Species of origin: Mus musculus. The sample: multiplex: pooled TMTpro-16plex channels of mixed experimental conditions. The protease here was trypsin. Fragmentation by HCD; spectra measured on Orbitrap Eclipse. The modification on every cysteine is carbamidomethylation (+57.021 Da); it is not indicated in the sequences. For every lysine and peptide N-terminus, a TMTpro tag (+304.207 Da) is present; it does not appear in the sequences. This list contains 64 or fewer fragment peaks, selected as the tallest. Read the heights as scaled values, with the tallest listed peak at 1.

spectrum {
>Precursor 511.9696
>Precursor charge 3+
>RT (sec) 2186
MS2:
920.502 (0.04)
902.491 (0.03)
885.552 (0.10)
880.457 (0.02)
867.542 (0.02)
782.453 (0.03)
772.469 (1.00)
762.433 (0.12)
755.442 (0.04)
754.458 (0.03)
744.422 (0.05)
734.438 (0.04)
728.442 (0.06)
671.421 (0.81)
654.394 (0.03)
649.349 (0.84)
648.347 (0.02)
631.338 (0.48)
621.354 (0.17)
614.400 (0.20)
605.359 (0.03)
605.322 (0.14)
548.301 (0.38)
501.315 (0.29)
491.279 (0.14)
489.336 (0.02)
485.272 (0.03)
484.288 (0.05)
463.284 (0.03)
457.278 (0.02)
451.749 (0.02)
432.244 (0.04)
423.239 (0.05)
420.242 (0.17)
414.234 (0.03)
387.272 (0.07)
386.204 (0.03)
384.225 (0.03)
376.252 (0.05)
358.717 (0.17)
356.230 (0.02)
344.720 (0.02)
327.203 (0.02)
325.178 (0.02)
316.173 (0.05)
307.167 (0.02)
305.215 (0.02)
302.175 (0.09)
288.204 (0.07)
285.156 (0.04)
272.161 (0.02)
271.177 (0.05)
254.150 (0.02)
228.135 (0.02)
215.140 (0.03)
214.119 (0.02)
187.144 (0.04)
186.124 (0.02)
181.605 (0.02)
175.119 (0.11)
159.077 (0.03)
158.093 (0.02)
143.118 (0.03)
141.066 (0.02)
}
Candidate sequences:
#1 DAGTITGLNVLR - 0.99
Intensity explained: 85% | Bond coverage: 11 of 11 | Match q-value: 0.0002 | Observed mass: 1532.887 Da | Order taken from the database: none
What each peak is: y(1) +R (175.119) | y(2) +L (288.204) | y(3) +V (387.272) | y(4) +N (501.315) | y(5) +L (614.400) | y(6) +G (671.421) | y(7) +T (772.469) | y(8) +I (885.552) | b(1) +D (420.242) | b(2) +A (491.279) | b(3) +G (548.301) | b(4) +T (649.349) | b(5) +I (762.433) | b(7) +TG (920.502) | y(1)-NH3 (158.093) | y(2)-NH3 (271.177) | y(4)-NH3 (484.288) | y(6)-NH3 (654.394) | y(7)-H2O (754.458) | y(7)-NH3 (755.442) | y(8)-H2O (867.542) | b(4)-H2O (631.338) | b(5)-H2O (744.422) | b(7)-H2O (902.491) | a(2) (463.284) | a(4) (621.354) | a(5) (734.438) | internal-GT-H2O (141.066) | internal-GT (159.077) | internal-NV-CO (186.124) | internal-TI-CO (187.144) | internal-NV (214.119) | internal-TI (215.140) | internal-LN (228.135) | internal-GTI-H2O (254.150) | internal-GTI (272.161) | internal-GLN (285.156) | internal-LNV (327.203) | internal-GLNV (384.225) | internal-TGLN (386.204) | intact tag (305.215)